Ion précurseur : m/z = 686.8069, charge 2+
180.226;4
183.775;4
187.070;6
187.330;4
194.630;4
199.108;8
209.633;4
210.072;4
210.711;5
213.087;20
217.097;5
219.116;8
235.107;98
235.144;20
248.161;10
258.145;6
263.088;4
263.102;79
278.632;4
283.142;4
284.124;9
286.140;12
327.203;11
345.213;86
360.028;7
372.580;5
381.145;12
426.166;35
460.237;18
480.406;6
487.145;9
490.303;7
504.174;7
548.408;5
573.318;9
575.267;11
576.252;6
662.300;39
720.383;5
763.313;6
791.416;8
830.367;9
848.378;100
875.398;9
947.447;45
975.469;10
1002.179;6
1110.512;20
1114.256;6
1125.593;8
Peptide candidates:
* DFYVWSDDPTK, very high, 99%
Modifications: none
Formula: C64H85N13O21
Bonds covered: 8 of 10
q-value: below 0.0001
Source protein: Maltokinase (treS, Q8KAR7)
Protein's organism: Chlorobaculum tepidum
Neutral mass: 1371.599 Da
Order taken from the database: D1-F2, T10-K11
Ions assigned: {"248.161": "y2 +TK", "345.213": "y3 +P", "460.237": "y4 +D", "575.267": "y5 +D", "662.300": "y6 +S", "848.378": "y7 +W", "947.447": "y8 +V", "1110.512": "y9 +Y", "263.102": "b2 +DF", "426.166": "b3 +Y", "327.203": "y3-H2O", "830.367": "y7-H2O", "235.107": "a2", "199.108": "internal PT", "213.087": "internal DP", "504.174": "internal WSDD"}

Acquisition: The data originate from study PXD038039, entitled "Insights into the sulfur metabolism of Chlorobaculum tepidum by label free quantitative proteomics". The sample was obtained from Chlorobaculum tepidum TLS. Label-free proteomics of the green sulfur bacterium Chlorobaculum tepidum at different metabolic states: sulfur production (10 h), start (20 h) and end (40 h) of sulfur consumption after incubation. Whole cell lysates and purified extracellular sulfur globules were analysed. Recorded for this sample: material: whole cell lysate; time: 40 hours post incubation. Protease used: trypsin. The data were collected using HCD fragmentation.